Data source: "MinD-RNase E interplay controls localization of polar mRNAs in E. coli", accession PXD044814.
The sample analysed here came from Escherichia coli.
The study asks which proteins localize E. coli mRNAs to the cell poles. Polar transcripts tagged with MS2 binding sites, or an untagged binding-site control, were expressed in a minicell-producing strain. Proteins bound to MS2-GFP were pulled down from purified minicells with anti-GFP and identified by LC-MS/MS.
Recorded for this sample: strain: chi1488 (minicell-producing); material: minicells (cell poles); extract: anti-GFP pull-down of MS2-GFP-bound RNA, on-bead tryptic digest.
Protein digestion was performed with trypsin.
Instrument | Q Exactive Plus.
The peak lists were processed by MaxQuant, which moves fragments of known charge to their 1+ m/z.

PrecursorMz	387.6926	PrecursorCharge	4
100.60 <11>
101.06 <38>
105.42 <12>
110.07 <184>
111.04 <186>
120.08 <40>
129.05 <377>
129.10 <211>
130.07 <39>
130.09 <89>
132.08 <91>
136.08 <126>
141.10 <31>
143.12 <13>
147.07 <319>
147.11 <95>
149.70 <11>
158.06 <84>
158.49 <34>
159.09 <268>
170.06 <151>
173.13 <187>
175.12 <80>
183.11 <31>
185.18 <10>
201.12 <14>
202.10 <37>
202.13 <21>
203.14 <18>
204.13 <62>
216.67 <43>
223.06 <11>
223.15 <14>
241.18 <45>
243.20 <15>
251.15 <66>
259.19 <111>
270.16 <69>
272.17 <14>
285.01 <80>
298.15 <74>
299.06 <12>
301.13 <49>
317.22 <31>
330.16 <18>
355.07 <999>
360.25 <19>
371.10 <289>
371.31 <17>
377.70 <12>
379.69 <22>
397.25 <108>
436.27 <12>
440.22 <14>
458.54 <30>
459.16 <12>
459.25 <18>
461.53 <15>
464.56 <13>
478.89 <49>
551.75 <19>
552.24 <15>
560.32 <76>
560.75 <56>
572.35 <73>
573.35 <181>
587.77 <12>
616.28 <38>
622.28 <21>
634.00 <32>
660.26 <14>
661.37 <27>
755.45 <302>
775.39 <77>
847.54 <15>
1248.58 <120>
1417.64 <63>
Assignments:
  110.07 imm H
  129.10 y1-H2O
  130.09 y1-NH3
  136.08 imm Y
  147.11 y1
  159.09 imm W
  272.17 a2
  379.69 y6-NH3 2+
  397.25 y3
  478.89 y11 3+
  551.75 y9-H2O 2+
  552.24 y9-NH3 2+
  560.32 y4
  560.75 y9 2+
  616.28 y10-NH3 2+
  661.37 y5
  1248.58 y10
  1417.64 y11-NH3
Assignment: LWKDDDNTYHLK
Estimated probability: 99%
Modifications: none; Calculated mass: 1546.7416 Da; Precursor error: -0.2 ppm; Intensity explained: 25%; Source protein: CDP-diacylglycerol--serine O-phosphatidyltransferase PssA (pssA, P23830); Taxon: Escherichia coli; Order taken from the database: D4-N7, H10-L11